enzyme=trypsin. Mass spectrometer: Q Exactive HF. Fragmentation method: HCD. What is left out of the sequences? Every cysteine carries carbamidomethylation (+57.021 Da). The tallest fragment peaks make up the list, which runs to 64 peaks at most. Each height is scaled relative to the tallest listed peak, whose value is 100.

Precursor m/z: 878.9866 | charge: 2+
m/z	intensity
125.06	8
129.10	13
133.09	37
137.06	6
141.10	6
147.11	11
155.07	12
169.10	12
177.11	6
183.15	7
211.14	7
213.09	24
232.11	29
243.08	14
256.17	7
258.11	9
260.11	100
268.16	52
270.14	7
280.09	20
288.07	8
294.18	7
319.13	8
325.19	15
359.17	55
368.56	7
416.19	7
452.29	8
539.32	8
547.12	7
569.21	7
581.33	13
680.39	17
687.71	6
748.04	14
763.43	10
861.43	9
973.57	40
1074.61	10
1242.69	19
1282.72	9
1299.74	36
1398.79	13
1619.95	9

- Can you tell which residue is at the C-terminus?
  Lysine (K).

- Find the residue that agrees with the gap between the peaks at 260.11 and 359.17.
  Subtraction gives 99.06, which matches the residue mass of valine (V) (99.07).

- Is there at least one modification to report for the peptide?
  No modification to report.

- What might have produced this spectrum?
  VCVVGPATPLLQEVFK (prob. 99%)

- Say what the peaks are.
  147.11 (y1); 294.18 (y2); 763.43 (y6); 973.57 (y8); 1074.61 (y9); 1242.69 (y11); 1299.74 (y12); 1398.79 (y13); 260.11 (b2); 359.17 (b3); 129.10 (y1-H2O); 1282.72 (y12-NH3); 232.11 (a2); 141.10 (int(PA-CO)); 169.10 (int(PA)); 183.15 (int(PL-CO)); 211.14 (int(PL)); 256.17 (int(VVG)); 325.19 (int(VGPA)); 416.19 (int(CVVG)); 581.33 (int(PLLQE))

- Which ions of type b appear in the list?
  b2 and b3.

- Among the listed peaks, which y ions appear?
  y1, y2, y6, y8, y9, y11, y12 and y13.

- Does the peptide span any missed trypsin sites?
  Missed cleavages: none.

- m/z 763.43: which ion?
  Peak at m/z 763.43, assigned y6: the last 6 residues (LQEVFK), charge 1+.